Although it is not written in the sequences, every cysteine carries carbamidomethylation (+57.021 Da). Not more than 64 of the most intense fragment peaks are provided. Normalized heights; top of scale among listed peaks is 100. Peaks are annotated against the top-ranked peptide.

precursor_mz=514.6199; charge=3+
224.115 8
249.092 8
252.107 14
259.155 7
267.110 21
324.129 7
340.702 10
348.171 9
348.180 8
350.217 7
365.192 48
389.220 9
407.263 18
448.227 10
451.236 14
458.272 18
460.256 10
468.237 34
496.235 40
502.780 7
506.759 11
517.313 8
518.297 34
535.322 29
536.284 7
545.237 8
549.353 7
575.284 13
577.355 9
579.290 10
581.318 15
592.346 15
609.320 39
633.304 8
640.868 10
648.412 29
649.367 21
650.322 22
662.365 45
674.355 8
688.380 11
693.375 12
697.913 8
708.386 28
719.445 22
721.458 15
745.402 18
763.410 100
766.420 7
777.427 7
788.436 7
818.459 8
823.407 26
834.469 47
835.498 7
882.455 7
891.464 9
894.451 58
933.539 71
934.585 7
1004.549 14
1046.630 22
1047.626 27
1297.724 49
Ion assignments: 407.263 y3 +FLK, 535.322 y4 +Q, 648.412 y5 +L, 719.445 y6 +A, 834.469 y7 +D, 933.539 y8 +V, 1046.630 y9 +I, 592.346 y10^2+ +H, 1297.724 y11 +N, 649.367 y11^2+, 496.235 b4, 609.320 b5 +I, 708.386 b6 +V, 823.407 b7 +D, 894.451 b8 +A, 517.313 y4-18, 518.297 y4-17, 458.272 y8-18^2+, 468.237 a4, 581.318 a5, 224.115 int NH-28, 252.107 int NH, 350.217 int HIV, 365.192 int INH, 389.220 int LQF, 460.256 int ALQF, 1047.626 y9 isotope
Call: MINHIVDALQFLK
Estimated confidence: very strong
PTMs: none
Chemical formula: C71H116N18O18S
Theoretical neutral mass: 1540.8436 Da
Matched intensity: 60%
Cleavages seen: 9 of 12
Stretches of unproven order: M1-I2, F11-K13

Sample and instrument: Sample: Adineta vaga. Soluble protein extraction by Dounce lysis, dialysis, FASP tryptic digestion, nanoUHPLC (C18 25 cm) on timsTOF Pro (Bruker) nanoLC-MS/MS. Experimental condition: material: whole animal soluble protein extract. Proteins were proteolysed with trypsin. Acquired on timsTOF Pro.